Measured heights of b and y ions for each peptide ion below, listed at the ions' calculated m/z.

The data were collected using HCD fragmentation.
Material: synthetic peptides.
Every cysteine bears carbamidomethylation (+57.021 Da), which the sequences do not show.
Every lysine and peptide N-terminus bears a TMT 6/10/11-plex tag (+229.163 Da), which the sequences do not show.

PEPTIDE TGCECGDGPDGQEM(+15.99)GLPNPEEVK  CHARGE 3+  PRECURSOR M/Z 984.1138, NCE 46
331.218   140 b1+
376.276   679 y1+
388.239   140 b2+
475.344   539 y2+
548.270   330 b3+
604.387   370 y3+
677.313   360 b4+
733.429   220 y4+
830.482   729 y5+
837.343   350 b5+
894.365   220 b6+
1009.392   999 b7+
1041.578   210 y7+
1066.413   430 b8+
1278.493   170 b10+
1335.514   70 b11+

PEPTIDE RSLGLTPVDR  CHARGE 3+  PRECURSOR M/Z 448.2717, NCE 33
175.119   999 y1+
193.639   70 b1++
237.155   90 b2++
243.637   260 y4++
290.146   40 y2+
293.697   20 b3++
294.161   60 y5++
322.208   70 b4++
378.750   90 b5++
389.214   80 y3+
429.274   420 b6++
477.800   60 b7++
486.267   549 y4+
527.335   120 b8++
584.848   559 b9++
587.315   110 y5+
643.409   20 b4+
700.399   20 y6+
756.493   20 b5+
757.420   30 y7+
857.541   30 b6+
870.504   20 y8+
957.536   20 y9+

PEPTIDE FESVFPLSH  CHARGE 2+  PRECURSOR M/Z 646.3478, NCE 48
156.077   699 y1+
243.109   220 y2+
356.193   20 y3+
377.239   160 b1+
453.246   20 y4+
506.281   480 b2+
593.313   999 b3+
692.382   500 b4+
839.450   170 b5+

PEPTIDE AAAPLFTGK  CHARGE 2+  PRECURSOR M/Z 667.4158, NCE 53
301.207   999 b1+
372.244   659 b2+
376.276   60 y1+
433.297   80 y2+
443.282   240 b3+
534.345   50 y3+
540.334   30 b4+
653.418   20 b5+
681.413   20 y4+

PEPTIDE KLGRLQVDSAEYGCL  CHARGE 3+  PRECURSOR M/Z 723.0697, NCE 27
132.102   80 y1+
292.133   370 y2+
294.218   20 b1++
349.154   130 y3+
512.217   90 y4+
577.892   30 b6++
627.427   20 b7++
684.940   290 b8++
728.456   70 b9++
763.975   180 b10++
828.496   999 b11++
910.028   390 b12++
938.538   649 b13++
1018.554   100 b14++

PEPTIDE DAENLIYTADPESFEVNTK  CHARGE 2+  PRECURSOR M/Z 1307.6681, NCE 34
345.197   370 b1+
376.276   370 y1+
416.234   220 b2+
477.323   330 y2+
545.277   420 b3+
591.366   519 y3+
659.320   839 b4+
690.435   280 y4+
772.404   999 b5+
819.477   130 y5+
885.488   739 b6+
966.546   80 y6+
1048.551   250 b7+
1053.578   130 y7+
1149.599   100 b8+
1182.620   20 y8+
1220.636   40 b9+
1279.673   659 y9+
1335.663   300 b10+
1394.700   70 y10+
1465.737   60 y11+
1566.785   60 y12+
1729.848   60 y13+
1842.932   10 y14+

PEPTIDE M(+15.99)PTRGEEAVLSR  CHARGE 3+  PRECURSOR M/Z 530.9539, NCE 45
175.119   999 y1+
262.151   230 y2+
375.235   320 y3+
377.206   120 b1+
459.239   20 b6++
474.303   240 y4+
508.778   200 y9++
523.761   80 b7++
545.341   519 y5+
559.302   80 y10++
607.828   470 y11++
608.813   80 b9++
674.383   350 y6+
803.426   130 y7+
860.447   609 y8+
1214.649   20 y11+
1216.619   20 b9+

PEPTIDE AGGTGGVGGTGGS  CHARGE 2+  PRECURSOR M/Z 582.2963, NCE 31
106.050   110 y1+
163.071   60 y2+
220.093   70 y3+
321.140   140 y4+
435.183   160 y6+
516.298   50 b4+
630.341   749 b6+
729.409   999 b7+
786.431   490 b8+
843.452   420 b9+
944.500   290 b10+
1001.521   130 b11+

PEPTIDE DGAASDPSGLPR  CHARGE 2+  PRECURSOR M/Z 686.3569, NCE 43
175.119   90 y1+
272.172   170 y2+
345.197   170 b1+
385.256   20 y3+
402.219   90 b2+
442.277   30 y4+
473.256   150 b3+
529.309   20 y5+
544.293   120 b4+
626.362   999 y6+
631.325   80 b5+
746.352   420 b6+
930.437   10 b8+
987.458   40 b9+
1027.517   30 y11+